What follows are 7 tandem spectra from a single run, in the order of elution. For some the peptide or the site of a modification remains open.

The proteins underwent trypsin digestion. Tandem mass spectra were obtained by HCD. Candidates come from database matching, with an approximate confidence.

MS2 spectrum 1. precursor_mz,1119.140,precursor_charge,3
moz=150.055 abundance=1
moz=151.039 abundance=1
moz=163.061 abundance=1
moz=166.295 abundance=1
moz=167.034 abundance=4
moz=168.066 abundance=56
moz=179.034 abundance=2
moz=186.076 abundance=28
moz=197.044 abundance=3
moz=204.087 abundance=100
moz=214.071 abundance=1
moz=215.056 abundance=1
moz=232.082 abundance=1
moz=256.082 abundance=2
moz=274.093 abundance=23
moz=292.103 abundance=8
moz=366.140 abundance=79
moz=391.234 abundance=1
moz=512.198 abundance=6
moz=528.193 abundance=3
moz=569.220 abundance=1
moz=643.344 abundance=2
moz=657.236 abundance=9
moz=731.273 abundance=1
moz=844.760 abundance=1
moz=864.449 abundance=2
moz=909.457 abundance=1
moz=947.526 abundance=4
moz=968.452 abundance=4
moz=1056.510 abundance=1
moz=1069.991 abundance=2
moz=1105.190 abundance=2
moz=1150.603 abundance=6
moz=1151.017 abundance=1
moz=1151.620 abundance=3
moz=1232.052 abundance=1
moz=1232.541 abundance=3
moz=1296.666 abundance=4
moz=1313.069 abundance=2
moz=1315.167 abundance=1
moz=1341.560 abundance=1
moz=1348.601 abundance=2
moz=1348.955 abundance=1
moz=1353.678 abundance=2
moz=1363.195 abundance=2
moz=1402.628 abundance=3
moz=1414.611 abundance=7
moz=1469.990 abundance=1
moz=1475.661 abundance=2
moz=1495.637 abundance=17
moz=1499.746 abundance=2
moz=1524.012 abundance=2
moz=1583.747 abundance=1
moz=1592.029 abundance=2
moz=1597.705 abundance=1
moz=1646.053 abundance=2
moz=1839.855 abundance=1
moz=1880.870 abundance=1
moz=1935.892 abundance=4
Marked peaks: nothing assigned
Suggested sequence: unassigned

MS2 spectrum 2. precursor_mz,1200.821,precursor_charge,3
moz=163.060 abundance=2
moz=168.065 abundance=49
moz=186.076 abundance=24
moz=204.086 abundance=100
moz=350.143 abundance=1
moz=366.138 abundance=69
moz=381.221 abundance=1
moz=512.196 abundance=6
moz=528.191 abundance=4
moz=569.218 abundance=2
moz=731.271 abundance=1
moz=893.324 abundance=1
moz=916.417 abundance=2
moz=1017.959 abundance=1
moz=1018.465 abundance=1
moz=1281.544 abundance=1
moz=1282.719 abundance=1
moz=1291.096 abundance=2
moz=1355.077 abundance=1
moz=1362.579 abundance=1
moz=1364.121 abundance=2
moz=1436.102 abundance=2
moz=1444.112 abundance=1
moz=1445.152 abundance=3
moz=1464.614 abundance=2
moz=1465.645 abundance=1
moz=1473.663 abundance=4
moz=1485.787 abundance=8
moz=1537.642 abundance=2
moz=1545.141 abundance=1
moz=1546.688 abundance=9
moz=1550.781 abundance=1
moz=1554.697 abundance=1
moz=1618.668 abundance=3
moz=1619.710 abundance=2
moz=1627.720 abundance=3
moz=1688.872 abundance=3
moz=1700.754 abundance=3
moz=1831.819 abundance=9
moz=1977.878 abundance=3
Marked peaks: nothing assigned
Suggested sequence: unassigned

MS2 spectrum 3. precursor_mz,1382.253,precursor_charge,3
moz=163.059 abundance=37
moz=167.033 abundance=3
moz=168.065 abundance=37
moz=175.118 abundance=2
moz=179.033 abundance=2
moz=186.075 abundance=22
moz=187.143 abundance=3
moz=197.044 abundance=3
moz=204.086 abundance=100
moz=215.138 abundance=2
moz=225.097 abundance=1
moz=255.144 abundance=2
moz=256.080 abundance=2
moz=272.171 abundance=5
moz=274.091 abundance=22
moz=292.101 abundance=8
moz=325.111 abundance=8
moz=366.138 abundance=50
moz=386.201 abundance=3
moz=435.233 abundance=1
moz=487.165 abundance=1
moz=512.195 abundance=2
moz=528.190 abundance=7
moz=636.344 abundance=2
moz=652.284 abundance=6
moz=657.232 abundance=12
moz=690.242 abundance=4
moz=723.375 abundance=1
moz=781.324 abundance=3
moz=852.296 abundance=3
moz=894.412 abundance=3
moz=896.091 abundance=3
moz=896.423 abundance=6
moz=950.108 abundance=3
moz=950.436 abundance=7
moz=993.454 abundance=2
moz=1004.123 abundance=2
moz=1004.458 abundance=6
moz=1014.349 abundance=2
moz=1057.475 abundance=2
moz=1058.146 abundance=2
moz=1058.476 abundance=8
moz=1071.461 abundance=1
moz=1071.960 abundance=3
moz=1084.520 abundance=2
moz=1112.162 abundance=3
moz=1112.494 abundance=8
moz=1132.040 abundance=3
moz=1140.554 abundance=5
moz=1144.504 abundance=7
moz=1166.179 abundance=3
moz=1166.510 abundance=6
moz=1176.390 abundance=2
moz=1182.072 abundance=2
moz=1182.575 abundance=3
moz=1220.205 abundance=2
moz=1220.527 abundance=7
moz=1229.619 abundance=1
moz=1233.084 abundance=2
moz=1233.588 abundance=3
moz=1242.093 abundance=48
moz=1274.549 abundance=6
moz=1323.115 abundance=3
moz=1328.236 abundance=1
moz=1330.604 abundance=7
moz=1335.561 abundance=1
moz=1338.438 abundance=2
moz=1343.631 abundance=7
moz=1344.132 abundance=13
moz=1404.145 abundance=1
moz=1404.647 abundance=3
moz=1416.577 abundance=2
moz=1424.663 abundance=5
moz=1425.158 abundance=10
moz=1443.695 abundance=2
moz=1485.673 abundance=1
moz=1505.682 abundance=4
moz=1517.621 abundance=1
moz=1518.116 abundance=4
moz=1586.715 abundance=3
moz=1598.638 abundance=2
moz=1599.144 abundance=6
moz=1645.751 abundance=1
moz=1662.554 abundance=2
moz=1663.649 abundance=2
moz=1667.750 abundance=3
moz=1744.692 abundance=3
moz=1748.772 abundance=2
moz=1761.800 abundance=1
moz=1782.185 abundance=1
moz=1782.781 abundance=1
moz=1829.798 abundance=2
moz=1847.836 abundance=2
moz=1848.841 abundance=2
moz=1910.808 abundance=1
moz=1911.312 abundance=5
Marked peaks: 175.118 (y(1) +R); 272.171 (y(2) +P); 435.233 (y(3) +Y); 652.284 (y(5) +GC[Carbamidomethyl]); 781.324 (y(6) +E); 894.412 (y(7) +L); 1057.475 (y(8) +Y); 1144.504 (y(9) +S); 1330.604 (y(11) +SV); 1443.695 (y(12) +I); 215.138 (b(2) +TI); 386.201 (b(4) +NG); 636.344 (b(6) +IH); 723.375 (b(7) +S); 255.144 (y(2)-NH3); 187.143 (a(2)); 168.065 (HexNAc-2H2O oxonium); 186.075 (HexNAc-H2O oxonium); 204.086 (HexNAc oxonium); 366.138 (HexHexNAc oxonium); 528.190 (Hex2HexNAc oxonium); 896.091 (Y2+++); 950.108 (Y3+++); 1004.123 (Y4+++); 1058.146 (Y5+++); 1140.554 (Y0++); 1242.093 (Y1++); 1343.631 (Y2++); 1424.663 (Y3++); 1505.682 (Y4++); 1586.715 (Y5++); 225.097 (int(HS)); 896.423 (Y2+++ M+1); 950.436 (Y3+++ M+1); 1004.458 (Y4+++ M+1); 1344.132 (Y2++ M+1); 1425.158 (Y3++ M+1)
Suggested sequence: TINGIHSNISVSYLEGC[Carbamidomethyl]YPR plus an N-glycan near 1865 Da; its composition is open, highly likely, 90%

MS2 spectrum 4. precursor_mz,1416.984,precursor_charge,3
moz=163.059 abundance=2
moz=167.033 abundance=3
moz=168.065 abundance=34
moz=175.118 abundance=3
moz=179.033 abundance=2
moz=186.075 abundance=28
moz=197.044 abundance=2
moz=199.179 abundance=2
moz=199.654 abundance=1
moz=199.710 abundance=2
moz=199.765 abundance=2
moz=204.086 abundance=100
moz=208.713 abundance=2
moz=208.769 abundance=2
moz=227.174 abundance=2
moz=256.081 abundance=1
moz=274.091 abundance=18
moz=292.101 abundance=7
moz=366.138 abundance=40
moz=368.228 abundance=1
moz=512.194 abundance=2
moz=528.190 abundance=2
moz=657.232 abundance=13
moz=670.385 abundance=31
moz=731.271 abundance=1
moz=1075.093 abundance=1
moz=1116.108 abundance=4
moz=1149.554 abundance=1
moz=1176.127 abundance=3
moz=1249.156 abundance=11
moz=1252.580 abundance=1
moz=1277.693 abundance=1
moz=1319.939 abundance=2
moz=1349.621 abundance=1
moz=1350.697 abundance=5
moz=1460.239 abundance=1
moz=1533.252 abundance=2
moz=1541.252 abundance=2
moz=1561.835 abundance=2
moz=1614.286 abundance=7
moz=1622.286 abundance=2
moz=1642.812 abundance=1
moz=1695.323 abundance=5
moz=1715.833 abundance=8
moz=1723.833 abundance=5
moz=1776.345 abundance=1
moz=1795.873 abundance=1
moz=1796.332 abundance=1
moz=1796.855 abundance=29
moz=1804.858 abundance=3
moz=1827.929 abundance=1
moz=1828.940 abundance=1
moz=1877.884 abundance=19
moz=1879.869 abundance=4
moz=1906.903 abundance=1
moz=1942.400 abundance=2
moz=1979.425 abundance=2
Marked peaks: nothing assigned
Suggested sequence: no peptide assigned

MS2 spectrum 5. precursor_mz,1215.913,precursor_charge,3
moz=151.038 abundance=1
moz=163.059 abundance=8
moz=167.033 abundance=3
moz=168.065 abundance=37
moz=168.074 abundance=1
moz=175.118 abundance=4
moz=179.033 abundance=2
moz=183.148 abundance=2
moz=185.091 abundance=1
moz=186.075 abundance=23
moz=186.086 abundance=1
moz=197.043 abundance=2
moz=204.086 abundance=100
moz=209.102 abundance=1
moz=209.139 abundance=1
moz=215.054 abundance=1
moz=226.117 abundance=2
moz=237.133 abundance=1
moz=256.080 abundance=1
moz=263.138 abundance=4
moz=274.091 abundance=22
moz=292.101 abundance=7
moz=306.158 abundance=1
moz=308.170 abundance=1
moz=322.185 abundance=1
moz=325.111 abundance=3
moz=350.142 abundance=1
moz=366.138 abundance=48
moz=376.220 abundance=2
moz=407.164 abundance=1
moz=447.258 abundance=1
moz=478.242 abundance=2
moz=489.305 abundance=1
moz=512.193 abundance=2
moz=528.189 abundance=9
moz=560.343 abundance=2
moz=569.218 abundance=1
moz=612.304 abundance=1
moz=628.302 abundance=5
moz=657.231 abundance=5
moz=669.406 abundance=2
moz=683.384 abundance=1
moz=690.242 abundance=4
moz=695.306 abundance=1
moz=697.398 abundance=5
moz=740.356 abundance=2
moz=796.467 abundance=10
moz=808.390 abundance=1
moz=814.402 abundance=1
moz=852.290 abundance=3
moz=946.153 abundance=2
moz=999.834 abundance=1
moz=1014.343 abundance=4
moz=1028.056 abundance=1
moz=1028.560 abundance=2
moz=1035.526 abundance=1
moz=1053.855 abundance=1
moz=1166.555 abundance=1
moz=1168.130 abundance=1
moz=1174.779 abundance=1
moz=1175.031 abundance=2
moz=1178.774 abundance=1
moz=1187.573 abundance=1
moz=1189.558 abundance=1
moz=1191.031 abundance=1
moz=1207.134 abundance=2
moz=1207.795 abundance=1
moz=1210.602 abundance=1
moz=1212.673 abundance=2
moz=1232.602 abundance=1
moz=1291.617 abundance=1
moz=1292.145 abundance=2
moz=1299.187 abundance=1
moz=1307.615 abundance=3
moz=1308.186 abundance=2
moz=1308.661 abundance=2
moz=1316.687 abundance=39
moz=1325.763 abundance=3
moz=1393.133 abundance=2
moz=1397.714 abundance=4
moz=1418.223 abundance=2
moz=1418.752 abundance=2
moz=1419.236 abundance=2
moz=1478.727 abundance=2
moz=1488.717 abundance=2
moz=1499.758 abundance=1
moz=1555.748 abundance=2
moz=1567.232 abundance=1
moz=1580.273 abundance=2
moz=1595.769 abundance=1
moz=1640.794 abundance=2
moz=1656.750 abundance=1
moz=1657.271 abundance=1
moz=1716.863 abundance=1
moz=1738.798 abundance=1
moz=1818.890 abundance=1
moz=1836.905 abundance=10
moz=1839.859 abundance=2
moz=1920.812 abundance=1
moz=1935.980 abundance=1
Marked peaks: 175.118 (y(1) +R); 306.158 (y(2) +M); 478.242 (y(4) +TA); 263.138 (b(2) +VY); 376.220 (b(3) +I); 489.305 (b(4) +I); 560.343 (b(5) +A); 697.398 (b(6) +H); 796.467 (b(7) +V); 447.258 (b(8)++ +P); 1212.673 (b(11) +VGY); 1325.763 (b(12) +L); 669.406 (a(6)); 168.065 (HexNAc-2H2O oxonium); 186.075 (HexNAc-H2O oxonium); 204.086 (HexNAc oxonium); 366.138 (HexHexNAc oxonium); 528.189 (Hex2HexNAc oxonium); 999.834 (Y3+++); 1053.855 (Y4+++); 1316.687 (Y1++); 1418.223 (Y2++); 1580.273 (Y4++); 185.091 (int(PS)); 209.102 (int(AH)); 209.139 (int(HV-CO)); 237.133 (int(HV)); 308.170 (int(AHV)); 322.185 (int(IAH))
Suggested sequence: VYIIAHVPVGYLPSSQNITAMR plus an N-glycan near 1216 Da; its composition is open, highly likely, 90%

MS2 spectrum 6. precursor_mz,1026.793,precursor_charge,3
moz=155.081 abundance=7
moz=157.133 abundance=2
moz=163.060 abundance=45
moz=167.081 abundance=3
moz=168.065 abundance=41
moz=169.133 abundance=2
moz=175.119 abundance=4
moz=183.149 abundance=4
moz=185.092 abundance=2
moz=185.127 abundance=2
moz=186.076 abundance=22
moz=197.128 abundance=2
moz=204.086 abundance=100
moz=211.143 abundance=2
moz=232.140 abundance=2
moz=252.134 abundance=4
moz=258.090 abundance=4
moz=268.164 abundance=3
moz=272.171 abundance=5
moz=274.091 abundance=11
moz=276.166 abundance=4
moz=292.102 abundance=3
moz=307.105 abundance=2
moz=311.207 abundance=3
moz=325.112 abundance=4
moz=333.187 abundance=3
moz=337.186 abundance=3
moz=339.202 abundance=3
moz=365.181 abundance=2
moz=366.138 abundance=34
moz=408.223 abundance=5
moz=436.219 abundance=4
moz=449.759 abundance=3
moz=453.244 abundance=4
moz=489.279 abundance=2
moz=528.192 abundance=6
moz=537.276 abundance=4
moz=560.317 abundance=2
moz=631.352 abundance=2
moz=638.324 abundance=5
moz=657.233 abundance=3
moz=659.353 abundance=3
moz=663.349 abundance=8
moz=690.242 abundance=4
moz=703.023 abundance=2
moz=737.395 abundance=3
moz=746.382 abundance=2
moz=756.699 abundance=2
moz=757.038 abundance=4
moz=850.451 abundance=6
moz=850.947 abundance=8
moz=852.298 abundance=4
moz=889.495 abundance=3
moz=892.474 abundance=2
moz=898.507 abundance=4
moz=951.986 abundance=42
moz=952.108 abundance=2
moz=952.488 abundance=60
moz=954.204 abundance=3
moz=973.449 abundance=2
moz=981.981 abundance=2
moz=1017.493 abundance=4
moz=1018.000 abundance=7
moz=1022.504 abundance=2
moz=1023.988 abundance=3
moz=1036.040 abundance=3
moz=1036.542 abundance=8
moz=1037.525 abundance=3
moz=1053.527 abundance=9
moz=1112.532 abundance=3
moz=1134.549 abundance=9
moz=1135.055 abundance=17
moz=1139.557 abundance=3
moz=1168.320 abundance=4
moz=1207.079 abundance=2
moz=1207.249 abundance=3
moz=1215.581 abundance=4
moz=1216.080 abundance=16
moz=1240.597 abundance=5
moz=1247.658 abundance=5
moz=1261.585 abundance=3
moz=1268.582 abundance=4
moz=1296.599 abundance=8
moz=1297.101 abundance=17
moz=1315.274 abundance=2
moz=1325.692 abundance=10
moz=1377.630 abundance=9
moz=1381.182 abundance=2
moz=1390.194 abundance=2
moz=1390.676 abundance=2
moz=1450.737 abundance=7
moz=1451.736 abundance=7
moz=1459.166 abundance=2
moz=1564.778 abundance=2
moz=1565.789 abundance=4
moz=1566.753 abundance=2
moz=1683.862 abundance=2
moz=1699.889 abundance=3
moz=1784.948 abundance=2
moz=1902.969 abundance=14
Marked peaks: 175.119 (y(1) +R); 232.140 (y(2) +G); 333.187 (y(3) +T); 537.276 (y(5) +GF); 638.324 (y(6) +T); 737.395 (y(7) +V); 1247.658 (y(11)); 155.081 (b(2) +GP); 268.164 (b(3) +L); 339.202 (b(4) +A); 453.244 (b(5) +N); 436.219 (b(5)-NH3); 1450.737 (b(14)-H2O); 1451.736 (b(14)-NH3); 311.207 (a(4)); 168.065 (HexNAc-2H2O oxonium); 186.076 (HexNAc-H2O oxonium); 204.086 (HexNAc oxonium); 366.138 (HexHexNAc oxonium); 528.192 (Hex2HexNAc oxonium); 756.699 (Y3+++); 850.451 (Y0++); 951.986 (Y1++); 1053.527 (Y2++); 1134.549 (Y3++); 1215.581 (Y4++); 1296.599 (Y5++); 1699.889 (Y0); 1902.969 (Y1); 157.133 (int(LA-CO)); 183.149 (int(PL-CO)); 185.127 (int(LA)); 211.143 (int(PL)); 757.038 (Y3+++ M+1); 850.947 (Y0++ M+1); 952.488 (Y1++ M+1); 1135.055 (Y3++ M+1); 1297.101 (Y5++ M+1)
Suggested sequence: GPLANPIWNVTGFTGR carrying about 1378 Da of N-glycan of unsettled composition, highly likely, 90%

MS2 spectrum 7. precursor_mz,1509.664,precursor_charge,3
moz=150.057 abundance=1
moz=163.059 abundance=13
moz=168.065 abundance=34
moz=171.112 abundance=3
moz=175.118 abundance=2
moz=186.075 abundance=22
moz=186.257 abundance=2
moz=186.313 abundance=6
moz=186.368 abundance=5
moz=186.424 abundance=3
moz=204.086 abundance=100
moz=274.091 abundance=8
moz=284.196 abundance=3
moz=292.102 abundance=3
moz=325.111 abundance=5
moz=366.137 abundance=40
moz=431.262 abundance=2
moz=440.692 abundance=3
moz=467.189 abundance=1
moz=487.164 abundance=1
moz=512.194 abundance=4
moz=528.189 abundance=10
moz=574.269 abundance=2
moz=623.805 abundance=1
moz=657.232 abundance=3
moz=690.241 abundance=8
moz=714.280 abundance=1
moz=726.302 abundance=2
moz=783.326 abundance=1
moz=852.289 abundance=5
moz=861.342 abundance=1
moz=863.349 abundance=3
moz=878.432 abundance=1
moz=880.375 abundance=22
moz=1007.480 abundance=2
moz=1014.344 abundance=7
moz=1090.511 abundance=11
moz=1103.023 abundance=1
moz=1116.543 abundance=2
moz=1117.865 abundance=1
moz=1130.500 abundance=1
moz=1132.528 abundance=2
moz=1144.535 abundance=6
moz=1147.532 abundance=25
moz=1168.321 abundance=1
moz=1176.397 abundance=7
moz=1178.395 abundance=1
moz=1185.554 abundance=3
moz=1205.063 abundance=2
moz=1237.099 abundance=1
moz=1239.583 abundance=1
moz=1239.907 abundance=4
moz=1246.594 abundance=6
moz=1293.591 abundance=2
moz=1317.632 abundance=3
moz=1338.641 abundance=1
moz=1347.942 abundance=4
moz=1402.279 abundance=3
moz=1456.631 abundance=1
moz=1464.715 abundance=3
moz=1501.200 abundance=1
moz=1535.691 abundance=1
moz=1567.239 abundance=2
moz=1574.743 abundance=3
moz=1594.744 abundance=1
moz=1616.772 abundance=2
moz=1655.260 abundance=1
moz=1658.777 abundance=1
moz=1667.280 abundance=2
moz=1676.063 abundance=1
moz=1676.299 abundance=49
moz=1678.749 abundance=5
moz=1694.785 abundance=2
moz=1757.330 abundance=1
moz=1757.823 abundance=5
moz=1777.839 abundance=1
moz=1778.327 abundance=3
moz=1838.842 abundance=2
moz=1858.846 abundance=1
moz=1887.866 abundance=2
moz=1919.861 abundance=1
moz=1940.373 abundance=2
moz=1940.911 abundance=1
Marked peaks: 175.118 (y(1) +R); 726.302 (y(5)); 783.326 (y(6) +G); 880.375 (y(7) +P); 440.692 (y(7)++); 1090.511 (y(9) +PL); 1147.532 (y(10) +G); 574.269 (y(10)++); 1246.594 (y(11) +V); 623.805 (y(11)++); 1317.632 (y(12) +A); 1464.715 (y(13) +F); 1694.785 (y(15) +TE); 171.112 (b(2) +AV); 284.196 (b(3) +I); 431.262 (b(4) +F); 878.432 (b(8)); 1007.480 (b(9) +E); 1144.535 (b(10) +H); 863.349 (y(7)-NH3); 1130.500 (y(10)-NH3); 1116.543 (a(10)); 168.065 (HexNAc-2H2O oxonium); 186.075 (HexNAc-H2O oxonium); 204.086 (HexNAc oxonium); 366.137 (HexHexNAc oxonium); 528.189 (Hex2HexNAc oxonium); 1117.865 (Y1+++); 1185.554 (Y2+++); 1293.591 (Y4+++); 1574.743 (Y0++); 1777.839 (Y2++); 1858.846 (Y3++); 467.189 (int(FFGD)); 1778.327 (Y2++ M+1)
Suggested sequence: AVIFFGDQEHPNVTEFAVGPLPGPC[Carbamidomethyl]YMR plus an N-glycan near 1378 Da; its composition is open, highly likely, 90%